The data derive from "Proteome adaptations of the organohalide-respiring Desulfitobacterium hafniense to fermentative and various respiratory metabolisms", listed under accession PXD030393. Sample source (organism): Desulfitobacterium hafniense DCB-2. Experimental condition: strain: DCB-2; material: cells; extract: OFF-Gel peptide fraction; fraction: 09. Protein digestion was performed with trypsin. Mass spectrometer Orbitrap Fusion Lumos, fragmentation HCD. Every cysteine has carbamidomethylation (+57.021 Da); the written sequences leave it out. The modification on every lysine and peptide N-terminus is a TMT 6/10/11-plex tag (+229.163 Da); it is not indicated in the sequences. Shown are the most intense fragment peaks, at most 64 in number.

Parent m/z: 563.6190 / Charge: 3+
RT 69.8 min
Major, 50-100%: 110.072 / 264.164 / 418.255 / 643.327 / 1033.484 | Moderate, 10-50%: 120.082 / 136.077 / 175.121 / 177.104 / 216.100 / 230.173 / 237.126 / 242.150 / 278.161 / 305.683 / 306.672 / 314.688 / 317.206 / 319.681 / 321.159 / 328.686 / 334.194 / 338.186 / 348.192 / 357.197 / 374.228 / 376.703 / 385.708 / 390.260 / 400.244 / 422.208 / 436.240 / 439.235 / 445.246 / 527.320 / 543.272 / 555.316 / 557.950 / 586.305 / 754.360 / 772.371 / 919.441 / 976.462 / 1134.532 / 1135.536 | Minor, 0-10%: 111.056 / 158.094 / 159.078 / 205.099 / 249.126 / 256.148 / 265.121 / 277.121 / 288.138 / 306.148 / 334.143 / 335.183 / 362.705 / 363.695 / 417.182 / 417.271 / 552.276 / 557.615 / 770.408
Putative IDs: {"STHTGGFEGFTYR": "99%"}
Modified residues: only the fixed ones | Formula: C73[13C]4H110N19[15N]O23 | Theoretical neutral mass: 1687.8157 Da | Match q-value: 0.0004 | Protein match: pyridoxal kinase (Dhaf_2653, B8FW67) | Species: Desulfitobacterium hafniense | Termini: one end was not made by the enzyme | Order not shown by the fragments: none
What each peak is:
175.12 → y1
338.19 → y2
439.24 → y3
586.31 → y4
643.33 → y5
772.37 → y6
919.44 → y7
976.46 → y8
1033.48 → y9
1134.53 → y10
317.21 → b1
418.26 → b2
555.32 → b3
278.16 → b3²⁺
328.69 → b4²⁺
357.20 → b5²⁺
770.41 → b6
385.71 → b6²⁺
552.28 → b9²⁺
158.09 → y1-NH3
321.16 → y2-NH3
422.21 → y3-NH3
754.36 → y6-H2O
400.24 → b2-H2O
319.68 → b4-H2O²⁺
348.19 → b5-H2O²⁺
376.70 → b6-H2O²⁺
543.27 → b9-H2O²⁺
390.26 → a2
527.32 → a3
557.62 → prec-H2O³⁺
159.08 → internal-TG
177.10 → internal-GF-CO
205.10 → internal-GF
216.10 → internal-TGG
237.13 → internal-TY-CO
249.13 → internal-FT
265.12 → internal-TY
277.12 → internal-FE
288.14 → internal-GFT-H2O
306.15 → internal-GFT
334.14 → internal-GFE
110.07 → immonium H
120.08 → immonium F
136.08 → immonium Y
230.17 → tag ion
1135.54 → y10 isotope